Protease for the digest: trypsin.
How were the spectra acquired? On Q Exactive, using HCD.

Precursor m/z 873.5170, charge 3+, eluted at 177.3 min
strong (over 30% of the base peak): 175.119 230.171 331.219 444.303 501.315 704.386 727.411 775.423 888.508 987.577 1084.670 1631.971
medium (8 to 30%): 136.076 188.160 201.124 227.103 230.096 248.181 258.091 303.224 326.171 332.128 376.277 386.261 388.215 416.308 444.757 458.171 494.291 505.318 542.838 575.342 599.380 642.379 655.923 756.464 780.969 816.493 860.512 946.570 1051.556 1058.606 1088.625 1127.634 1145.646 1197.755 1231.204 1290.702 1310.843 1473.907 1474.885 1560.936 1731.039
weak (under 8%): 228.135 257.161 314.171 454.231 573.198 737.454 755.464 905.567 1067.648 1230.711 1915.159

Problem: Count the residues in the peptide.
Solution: Number of residues: 19.

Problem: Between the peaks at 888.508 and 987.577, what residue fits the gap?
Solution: The residue matching the gap of 99.069 is valine (V), residue mass 99.068.

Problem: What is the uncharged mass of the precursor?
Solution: The calculation (m/z − 1.00728) × 3 returns 2617.529 Da.

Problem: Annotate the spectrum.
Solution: 136.076 -> immonium Y, 175.119 -> y1, 227.103 -> PE internal, 228.135 -> VQ internal, 230.171 -> cleaved tag, 257.161 -> y2-17, 303.224 -> a1, 314.171 -> EAL internal, 326.171 -> PEV internal, 331.219 -> b1, 332.128 -> MEA internal, 416.308 -> a2, 444.303 -> b2, 454.231 -> PEVQ internal, 501.315 -> y4, 542.838 -> y7^2+, 575.342 -> b3, 599.380 -> y8^2+, 655.923 -> y9^2+, 704.386 -> b4, 727.411 -> y6, 737.454 -> y10^2+, 775.423 -> b5, 780.969 -> y11^2+, 816.493 -> y12^2+, 860.512 -> a6, 888.508 -> b6, 946.570 -> b13^2+, 987.577 -> b7, 1058.606 -> b8, 1067.648 -> y7-17, 1084.670 -> y7, 1127.634 -> b9-18, 1145.646 -> b9, 1197.755 -> y8, 1290.702 -> b10-18, 1310.843 -> y9, 1473.907 -> y10, 1560.936 -> y11, 1631.971 -> y12, 1731.039 -> y13, 1915.159 -> y15

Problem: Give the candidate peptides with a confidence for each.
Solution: (+229.16)-TLMEALVASYLIK(+229.16)PEVQVR [very high, 99%]

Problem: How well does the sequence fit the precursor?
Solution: The calculated value is m/z 873.5167, and the resulting error is +0.3 ppm.

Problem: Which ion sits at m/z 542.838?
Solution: m/z: 542.838 | Ion: y7^2+ | Description: the last 7 residues (KPEVQVR), charge 2+

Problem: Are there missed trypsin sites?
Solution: None present.

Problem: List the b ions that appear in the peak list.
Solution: b1, b2, b3, b4, b5, b6, b7, b8, b9 and b13.